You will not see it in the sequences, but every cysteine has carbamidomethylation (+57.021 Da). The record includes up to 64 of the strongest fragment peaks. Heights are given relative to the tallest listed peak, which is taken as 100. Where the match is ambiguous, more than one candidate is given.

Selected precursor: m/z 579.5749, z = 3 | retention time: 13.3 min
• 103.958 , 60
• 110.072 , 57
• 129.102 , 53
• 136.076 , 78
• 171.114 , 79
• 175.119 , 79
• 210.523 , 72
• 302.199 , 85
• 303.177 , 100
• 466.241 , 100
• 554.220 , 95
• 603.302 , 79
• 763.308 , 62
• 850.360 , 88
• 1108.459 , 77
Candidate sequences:
* TPTENSPCSCHYAGR | 0.90
Modifications: only the fixed ones
Formula: C69H105N23O26S2
Theoretical neutral mass: 1735.7043 Da
Precursor error: -0.8 ppm
Stretches of unproven order: T1-S6, P7-C8, S9-C10, A13-G14
Matched peaks: {"y1": 175.119, "y3": 303.177, "y4": 466.241, "y5": 603.302, "y7": 850.360, "y9 2+": 554.220, "a2": 171.114, "imm(H)": 110.072, "imm(Y)": 136.076}

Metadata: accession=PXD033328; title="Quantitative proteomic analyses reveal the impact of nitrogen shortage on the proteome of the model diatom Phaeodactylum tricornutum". The sample was prepared from Phaeodactylum tricornutum. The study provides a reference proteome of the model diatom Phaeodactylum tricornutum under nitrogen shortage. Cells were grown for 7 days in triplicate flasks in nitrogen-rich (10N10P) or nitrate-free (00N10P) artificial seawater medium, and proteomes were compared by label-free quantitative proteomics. The sample: strain: Pt1 CCMP2561; material: cells; time: 7 days. Protein cleavage by trypsin. Fragmentation by HCD; spectra measured on Q Exactive HF.